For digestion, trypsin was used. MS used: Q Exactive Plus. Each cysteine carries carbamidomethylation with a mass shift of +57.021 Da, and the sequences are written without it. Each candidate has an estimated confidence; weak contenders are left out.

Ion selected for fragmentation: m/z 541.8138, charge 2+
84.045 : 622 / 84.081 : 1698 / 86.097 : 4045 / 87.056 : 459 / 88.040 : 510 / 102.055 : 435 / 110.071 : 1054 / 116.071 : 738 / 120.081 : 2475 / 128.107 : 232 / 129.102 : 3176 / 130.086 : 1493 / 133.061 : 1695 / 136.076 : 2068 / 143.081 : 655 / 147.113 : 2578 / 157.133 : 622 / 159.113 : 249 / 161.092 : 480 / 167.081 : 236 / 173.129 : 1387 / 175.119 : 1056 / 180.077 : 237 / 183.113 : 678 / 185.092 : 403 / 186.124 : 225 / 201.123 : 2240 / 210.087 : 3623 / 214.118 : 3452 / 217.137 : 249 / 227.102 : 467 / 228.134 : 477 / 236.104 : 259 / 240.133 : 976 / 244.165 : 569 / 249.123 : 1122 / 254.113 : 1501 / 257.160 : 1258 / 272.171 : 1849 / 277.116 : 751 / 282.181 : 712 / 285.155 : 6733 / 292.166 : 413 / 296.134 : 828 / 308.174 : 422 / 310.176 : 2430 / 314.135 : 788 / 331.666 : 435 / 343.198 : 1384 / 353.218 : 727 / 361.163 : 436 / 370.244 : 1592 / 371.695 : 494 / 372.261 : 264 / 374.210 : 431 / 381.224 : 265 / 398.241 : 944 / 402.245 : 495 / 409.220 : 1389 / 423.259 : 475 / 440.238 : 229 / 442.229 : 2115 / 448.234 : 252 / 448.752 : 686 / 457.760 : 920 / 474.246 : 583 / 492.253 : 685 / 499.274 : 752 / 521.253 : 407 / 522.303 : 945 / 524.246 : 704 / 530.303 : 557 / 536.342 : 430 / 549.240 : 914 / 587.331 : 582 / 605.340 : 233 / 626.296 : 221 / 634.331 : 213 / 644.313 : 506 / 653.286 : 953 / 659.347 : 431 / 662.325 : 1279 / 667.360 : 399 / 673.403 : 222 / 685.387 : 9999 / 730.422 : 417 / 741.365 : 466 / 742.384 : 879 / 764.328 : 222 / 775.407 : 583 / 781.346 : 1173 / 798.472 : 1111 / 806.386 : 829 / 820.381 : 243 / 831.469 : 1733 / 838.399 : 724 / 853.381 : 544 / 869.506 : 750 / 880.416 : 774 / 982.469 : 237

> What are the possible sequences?
GGVAIPSEKPK - 0.99

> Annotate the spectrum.
84.05 imm(E-18), 84.08 imm(K-17), 86.10 imm(L/I), 87.06 a2, 102.06 imm(E), 129.10 y1-18, 130.09 y1-17, 147.11 y1, 186.12 a3, 214.12 b3, 228.13 int(GVA), 244.17 y2, 257.16 a4, 282.18 int(AIP), 285.16 b4, 314.14 int(PSE), 343.20 y6^2, 370.24 a5, 372.26 y3, 398.24 b5, 442.23 int(PSEK), 685.39 y6, 798.47 y7, 869.51 y8